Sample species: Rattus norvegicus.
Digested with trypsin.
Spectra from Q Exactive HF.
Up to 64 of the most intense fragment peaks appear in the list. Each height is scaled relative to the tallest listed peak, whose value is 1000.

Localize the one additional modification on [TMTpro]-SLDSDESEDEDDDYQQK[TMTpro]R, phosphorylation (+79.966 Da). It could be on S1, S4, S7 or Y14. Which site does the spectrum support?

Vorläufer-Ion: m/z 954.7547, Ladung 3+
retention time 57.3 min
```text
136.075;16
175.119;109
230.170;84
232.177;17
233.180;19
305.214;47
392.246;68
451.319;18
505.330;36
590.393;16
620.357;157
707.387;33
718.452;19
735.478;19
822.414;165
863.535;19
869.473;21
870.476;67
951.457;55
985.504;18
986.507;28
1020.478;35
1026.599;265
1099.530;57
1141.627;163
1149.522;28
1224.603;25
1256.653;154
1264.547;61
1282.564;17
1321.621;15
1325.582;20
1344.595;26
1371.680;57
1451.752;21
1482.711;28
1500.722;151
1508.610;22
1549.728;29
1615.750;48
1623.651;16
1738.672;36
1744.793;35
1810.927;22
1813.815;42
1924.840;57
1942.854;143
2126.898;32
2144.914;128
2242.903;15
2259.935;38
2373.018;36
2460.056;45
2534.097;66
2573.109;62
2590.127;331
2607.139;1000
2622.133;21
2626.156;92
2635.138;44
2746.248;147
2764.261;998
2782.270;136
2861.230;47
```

The modification is located at S7, i.e. [TMTpro]-SLDSDES[Phospho]EDEDDDYQQK[TMTpro]R. A fit to b4 at 707.387, b5 at 822.414 and b6 at 951.457 is obtained with S7 and not with S4. Localization to S7 is in line with b1 at 392.246, b3 at 620.357 and b5 at 822.414; localization to S1 is not. ion(s): y5 at 1026.599, y6 at 1141.627 and y7 at 1256.653 | fits: S7 | does not fit: Y14.

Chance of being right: 99%
Fragment matches: y1 (175.119), y3 (735.478), y4 (863.535), y5 (1026.599), y6 (1141.627), y7 (1256.653), y8 (1371.680), y9 (1500.722), y10 (1615.750), y11 (1744.793), y15 (2242.903), b1 (392.246), b2 (505.330), b3 (620.357), b4 (707.387), b5 (822.414), b6 (951.457), y2-NH3 (590.393), y3-NH3 (718.452), y9-H2O (1482.711), y12-H3PO4 (1813.815), y13-H3PO4 (1942.854), y15-H3PO4 (2144.914), y16-H3PO4 (2259.935), y17-H3PO4 (2373.018), b7-H3PO4 (1020.478), b8-H3PO4 (1149.522), b9-H3PO4 (1264.547), b11-H3PO4 (1508.610), b12-H3PO4 (1623.651), b13-H3PO4 (1738.672), Y immonium (136.075), whole tag (305.214)